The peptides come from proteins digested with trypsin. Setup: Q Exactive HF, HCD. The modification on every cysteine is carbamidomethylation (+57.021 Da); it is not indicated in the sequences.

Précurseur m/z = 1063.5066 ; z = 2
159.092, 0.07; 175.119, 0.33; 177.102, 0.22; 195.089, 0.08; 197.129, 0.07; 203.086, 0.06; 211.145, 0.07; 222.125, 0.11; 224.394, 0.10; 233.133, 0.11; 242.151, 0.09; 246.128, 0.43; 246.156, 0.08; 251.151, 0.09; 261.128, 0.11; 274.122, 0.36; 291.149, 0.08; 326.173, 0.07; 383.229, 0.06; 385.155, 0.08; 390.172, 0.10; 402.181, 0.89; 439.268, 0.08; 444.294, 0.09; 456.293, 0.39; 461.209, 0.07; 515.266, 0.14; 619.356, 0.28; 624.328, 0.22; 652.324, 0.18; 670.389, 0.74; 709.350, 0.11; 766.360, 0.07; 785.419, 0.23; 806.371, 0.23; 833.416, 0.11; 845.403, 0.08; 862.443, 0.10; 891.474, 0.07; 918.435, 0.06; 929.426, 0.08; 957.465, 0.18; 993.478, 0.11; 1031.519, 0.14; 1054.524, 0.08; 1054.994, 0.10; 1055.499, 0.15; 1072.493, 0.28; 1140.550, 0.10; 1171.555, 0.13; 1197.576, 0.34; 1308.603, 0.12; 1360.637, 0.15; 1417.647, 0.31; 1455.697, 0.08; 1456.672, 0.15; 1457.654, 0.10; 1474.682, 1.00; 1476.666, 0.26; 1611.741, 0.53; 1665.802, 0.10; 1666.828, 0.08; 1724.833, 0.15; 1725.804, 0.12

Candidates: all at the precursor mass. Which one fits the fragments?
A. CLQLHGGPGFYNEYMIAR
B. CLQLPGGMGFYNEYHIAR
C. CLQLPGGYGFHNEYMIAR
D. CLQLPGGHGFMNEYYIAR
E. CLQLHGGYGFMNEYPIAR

CLQLHGGYGFMNEYPIAR, choice E. In terms of matched b and y ions, the counts are 14 for A, 9 for B, 9 for C, 9 for D and 21 for E.

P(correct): 99%
Ion assignments: 1474.682 y(13), 402.181 b(3), 1611.741 y(14), 246.128 a(2), 456.293 y(4), 274.122 b(2), 1197.576 y(10), 175.119 y(1), 1417.647 y(12), 619.356 y(5), 806.371 y(14)^2+, 624.328 a(5), 652.324 b(5), 1055.499 precursor-NH3^2+ iso1, 1724.833 y(15), 1360.637 y(11), 1456.672 y(13)-H2O, 515.266 b(4), 993.478 y(8), 709.350 b(6), 862.443 y(7), 1457.654 y(13)-NH3, 1054.994 precursor-NH3^2+, 1140.550 y(9), 242.151 int(LQ), 251.151 int(LH), 195.089 int(HG), 929.426 b(8), 246.156 y(2), 385.155 b(3)-NH3, 439.268 y(4)-NH3, 766.360 b(7), 211.145 int(PI), 918.435 y(16)-NH3^2+